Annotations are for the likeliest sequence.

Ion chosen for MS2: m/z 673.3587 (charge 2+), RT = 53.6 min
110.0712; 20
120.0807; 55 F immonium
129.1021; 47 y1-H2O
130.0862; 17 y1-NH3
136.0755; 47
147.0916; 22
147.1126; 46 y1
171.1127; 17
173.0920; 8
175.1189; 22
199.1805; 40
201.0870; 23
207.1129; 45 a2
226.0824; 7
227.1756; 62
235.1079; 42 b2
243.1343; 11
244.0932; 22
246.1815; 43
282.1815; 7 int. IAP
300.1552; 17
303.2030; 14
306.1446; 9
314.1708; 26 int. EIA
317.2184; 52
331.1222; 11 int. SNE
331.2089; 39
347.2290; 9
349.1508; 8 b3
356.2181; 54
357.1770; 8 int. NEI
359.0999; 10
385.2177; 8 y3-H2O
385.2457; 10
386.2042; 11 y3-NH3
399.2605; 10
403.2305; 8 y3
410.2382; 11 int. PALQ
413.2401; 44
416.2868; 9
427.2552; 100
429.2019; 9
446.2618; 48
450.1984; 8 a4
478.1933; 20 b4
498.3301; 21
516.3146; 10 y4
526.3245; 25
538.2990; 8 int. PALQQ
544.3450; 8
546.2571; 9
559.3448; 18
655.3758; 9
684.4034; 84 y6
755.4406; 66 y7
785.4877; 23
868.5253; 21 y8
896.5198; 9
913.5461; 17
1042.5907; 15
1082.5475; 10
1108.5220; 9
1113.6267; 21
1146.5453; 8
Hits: {"FSNEIAPALQQK": 0.99}
Molecular formula: C60H96N16O19
Calculated mass: 1344.7038 Da
Precursor error: -0.7 ppm
Explained intensity: 37%
Precursor neutral mass: 1344.703 Da

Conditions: The peptides result from digestion with trypsin. The measurements used Orbitrap Exploris 480 as the mass spectrometer and HCD for fragmentation.